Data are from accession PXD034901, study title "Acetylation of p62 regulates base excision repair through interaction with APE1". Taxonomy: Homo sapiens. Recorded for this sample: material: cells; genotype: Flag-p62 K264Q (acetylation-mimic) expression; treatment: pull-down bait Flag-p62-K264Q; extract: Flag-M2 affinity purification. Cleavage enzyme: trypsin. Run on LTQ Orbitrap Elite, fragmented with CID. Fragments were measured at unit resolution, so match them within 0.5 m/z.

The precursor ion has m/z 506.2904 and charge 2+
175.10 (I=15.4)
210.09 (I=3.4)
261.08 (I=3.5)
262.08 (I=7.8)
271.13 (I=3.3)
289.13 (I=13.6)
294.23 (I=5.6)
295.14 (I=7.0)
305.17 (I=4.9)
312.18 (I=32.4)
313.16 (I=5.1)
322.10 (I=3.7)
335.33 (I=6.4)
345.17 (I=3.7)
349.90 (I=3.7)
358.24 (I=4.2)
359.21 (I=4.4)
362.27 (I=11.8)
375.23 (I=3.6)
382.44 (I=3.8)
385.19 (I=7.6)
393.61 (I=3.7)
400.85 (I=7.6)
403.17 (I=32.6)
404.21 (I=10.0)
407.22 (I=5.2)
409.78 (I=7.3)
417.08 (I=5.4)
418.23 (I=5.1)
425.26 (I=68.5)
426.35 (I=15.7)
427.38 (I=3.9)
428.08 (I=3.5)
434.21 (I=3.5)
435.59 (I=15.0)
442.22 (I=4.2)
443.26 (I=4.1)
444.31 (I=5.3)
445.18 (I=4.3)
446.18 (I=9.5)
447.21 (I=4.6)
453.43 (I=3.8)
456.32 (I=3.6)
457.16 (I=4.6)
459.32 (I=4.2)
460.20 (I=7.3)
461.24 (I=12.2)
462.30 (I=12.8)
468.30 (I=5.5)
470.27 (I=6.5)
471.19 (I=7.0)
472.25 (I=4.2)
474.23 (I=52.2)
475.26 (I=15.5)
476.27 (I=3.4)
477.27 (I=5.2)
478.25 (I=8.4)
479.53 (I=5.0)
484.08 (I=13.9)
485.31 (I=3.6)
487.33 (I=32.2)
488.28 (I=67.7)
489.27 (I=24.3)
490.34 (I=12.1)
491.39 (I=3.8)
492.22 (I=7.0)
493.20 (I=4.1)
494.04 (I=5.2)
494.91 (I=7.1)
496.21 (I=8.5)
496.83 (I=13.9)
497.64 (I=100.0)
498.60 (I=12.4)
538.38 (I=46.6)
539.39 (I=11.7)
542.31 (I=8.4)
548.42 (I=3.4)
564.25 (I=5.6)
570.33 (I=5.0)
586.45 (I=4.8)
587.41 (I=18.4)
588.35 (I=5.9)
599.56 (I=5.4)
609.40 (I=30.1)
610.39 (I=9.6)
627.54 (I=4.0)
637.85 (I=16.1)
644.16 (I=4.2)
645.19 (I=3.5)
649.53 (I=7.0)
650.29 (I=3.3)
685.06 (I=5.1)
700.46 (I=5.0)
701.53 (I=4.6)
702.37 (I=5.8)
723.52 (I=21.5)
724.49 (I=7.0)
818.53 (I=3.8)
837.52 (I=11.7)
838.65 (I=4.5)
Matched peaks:
  175.10 y1
  271.13 b2-H2O
  289.13 b2
  295.14 y2-NH3
  312.18 y2
  362.27 y6^2+
  375.23 a3
  385.19 b3-H2O
  403.17 b3
  404.21 b3 iso1
  407.22 y3-H2O
  425.26 y3
  426.35 y3 iso1
  457.16 b4-NH3
  474.23 b4
  475.26 b4 iso1
  497.64 parent-H2O^2+
  538.38 y4
  539.39 y4 iso1
  570.33 b5-NH3
  587.41 b5
  588.35 b5 iso1
  609.40 y5
  610.39 y5 iso1
  700.46 b6
  723.52 y6
  724.49 y6 iso1
  837.52 b7
  838.65 b7 iso1
Match: (+27.99)-LFNAIIHR
Assignment confidence: 90%
Other contenders: none found
Modifications: formylation on the N-terminus
Formula: C47H74N14O11
Matched intensity: 52%
Bond coverage: 6 of 7
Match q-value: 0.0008
Protein match: Plectin (PLEC, Q15149)
Order taken from the database: L1-F2